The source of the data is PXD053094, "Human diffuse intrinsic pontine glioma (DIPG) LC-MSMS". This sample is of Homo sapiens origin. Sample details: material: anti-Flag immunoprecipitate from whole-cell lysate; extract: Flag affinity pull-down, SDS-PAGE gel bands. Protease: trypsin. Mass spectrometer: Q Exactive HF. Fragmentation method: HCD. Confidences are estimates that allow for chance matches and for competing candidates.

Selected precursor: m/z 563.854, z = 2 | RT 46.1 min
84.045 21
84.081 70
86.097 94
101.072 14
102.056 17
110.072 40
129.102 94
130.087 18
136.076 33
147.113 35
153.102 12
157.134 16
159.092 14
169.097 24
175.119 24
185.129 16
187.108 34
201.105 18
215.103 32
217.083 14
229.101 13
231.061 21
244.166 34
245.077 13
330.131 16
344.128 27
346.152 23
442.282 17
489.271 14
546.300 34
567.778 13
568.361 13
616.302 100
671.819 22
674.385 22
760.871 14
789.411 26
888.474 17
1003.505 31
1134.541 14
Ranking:
1) KDSLLKPGLR	about even, 60%
Observed mass: 1125.693 Da
Ion assignments:
mz,ion
84.081,imm. K-NH3
86.097,imm. L/I
175.119,y1
442.282,y4